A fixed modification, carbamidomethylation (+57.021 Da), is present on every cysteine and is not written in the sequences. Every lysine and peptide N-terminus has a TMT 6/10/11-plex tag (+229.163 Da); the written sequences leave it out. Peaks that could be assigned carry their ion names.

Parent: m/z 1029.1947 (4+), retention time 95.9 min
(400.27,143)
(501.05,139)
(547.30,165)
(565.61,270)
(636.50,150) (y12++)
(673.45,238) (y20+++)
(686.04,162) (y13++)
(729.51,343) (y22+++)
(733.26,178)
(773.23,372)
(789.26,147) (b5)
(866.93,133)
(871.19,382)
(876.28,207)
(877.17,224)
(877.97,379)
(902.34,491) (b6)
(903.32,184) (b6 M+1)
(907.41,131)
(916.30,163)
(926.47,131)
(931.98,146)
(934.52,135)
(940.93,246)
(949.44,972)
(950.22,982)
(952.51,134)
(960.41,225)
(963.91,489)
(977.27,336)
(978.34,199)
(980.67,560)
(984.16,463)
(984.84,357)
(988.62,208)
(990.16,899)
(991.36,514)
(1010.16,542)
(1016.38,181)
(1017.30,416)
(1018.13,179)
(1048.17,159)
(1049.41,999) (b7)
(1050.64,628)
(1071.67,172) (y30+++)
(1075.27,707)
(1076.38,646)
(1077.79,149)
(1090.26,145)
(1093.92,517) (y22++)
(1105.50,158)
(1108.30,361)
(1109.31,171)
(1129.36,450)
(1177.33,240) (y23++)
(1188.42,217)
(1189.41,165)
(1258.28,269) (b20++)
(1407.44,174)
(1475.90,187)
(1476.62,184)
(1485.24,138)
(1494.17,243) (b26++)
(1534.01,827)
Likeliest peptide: DTLDDLFPNEDEQS(ph)PAPS(ph)PGGGDVSGQHGGYEIPAR 85%; or none of these 15%
Modified residues: phosphorylation on S14 and phosphorylation on S18
Calculated mass: 4112.7517 Da
Share of listed intensity explained: 20%
Cleavages seen: 10 of 35
Source protein: Kinesin light chain 2 (KLC2, Q9H0B6)
Protein positions: 162-197
Organism: Homo sapiens
Measured neutral mass: 4112.750 Da
Residues whose order the peaks leave open: D1-D5, P8-Q13, P15-A16, P17-G20, G21-D23, S25-G26, Q27-R36

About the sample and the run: Sampled organism(s): Homo sapiens. Cleaved with trypsin. Mass spectrometer Orbitrap Fusion Lumos, fragmentation CID. Low-resolution MS/MS; allow 0.5 m/z on fragment masses.